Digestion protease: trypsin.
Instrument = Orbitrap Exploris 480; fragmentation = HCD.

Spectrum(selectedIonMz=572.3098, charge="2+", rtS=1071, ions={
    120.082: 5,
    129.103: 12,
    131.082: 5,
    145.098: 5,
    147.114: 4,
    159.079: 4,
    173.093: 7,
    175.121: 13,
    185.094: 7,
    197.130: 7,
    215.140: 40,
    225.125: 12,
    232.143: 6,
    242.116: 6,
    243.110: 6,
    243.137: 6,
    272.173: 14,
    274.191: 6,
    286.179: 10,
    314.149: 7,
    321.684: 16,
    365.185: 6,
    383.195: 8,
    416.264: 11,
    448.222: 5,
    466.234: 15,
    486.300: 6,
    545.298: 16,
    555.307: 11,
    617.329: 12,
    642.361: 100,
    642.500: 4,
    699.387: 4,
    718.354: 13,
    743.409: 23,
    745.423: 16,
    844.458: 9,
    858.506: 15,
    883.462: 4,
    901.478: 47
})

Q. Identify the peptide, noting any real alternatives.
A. ELGTTPEALGR
Reliability: very high

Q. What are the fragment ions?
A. 131.082: int GT-CO | 159.079: int GT | 175.121: y(1) | 215.140: a(2) | 225.125: b(2)-H2O | 232.143: y(2) | 243.137: b(2) | 321.684: y(6) 2+ | 383.195: b(4)-H2O | 416.264: y(4) | 642.361: y(6) | 743.409: y(7) | 844.458: y(8) | 883.462: y(9)-H2O | 901.478: y(9)
Apparently also in the isolation window: TAILKDVEVR [z=2] - 173.093: b(2) | 274.191: y(2) | 286.179: b(3) | 617.329: y(5) | 745.423: y(6) | 858.506: y(7)